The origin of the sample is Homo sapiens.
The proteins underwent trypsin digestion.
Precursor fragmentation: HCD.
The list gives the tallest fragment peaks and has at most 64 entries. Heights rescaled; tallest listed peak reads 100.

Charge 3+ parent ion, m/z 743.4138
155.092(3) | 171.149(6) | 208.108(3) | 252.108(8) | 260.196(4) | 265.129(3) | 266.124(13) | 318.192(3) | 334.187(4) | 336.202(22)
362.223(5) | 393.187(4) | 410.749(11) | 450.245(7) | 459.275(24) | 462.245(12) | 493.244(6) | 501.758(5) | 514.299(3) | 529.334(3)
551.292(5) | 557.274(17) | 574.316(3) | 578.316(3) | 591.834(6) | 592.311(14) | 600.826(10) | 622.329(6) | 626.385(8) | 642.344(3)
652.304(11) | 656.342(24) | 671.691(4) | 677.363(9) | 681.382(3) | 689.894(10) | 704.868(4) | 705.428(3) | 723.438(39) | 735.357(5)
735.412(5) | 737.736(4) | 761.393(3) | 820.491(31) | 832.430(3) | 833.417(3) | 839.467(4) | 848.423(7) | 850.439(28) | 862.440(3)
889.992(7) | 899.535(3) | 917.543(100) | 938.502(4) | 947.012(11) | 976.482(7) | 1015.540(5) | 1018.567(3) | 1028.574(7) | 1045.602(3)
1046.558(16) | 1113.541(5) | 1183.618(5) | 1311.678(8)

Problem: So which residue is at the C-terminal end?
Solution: K = lysine.

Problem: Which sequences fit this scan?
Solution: VVHNTALDPVHQPPPPPATLK (99%)

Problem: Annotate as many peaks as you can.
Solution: a2 = 171.149 | int. HN = 252.108 | y2 = 260.196 | int. HQ = 266.124 | b3-18 = 318.192 | int. PVH = 334.187 | b3 = 336.202 | y7(2+) = 362.223 | y8(2+) = 410.749 | b4 = 450.245 | y9(2+) = 459.275 | int. PVHQ = 462.245 | y10-18(2+) = 514.299 | y5 = 529.334 | b5 = 551.292 | y11(2+) = 591.834 | b11(2+) = 592.311 | b6 = 622.329 | y6 = 626.385 | b12(2+) = 656.342 | y19(3+) = 677.363 | y13-17(2+) = 681.382 | y13(2+) = 689.894 | b13(2+) = 704.868 | y7-18 = 705.428 | y7 = 723.438 | b7 = 735.412 | precursor-17(3+) = 737.736 | y8 = 820.491 | b8-18 = 832.430 | b8-17 = 833.417 | y16(2+) = 839.467 | b8 = 850.439 | y17(2+) = 889.992 | y9-18 = 899.535 | y9 = 917.543 | y18-17(2+) = 938.502 | y18(2+) = 947.012 | y19(2+) = 1015.540 | a10 = 1018.567 | y10-17 = 1028.574 | y10 = 1045.602 | b10 = 1046.558 | b11 = 1183.618 | b12 = 1311.678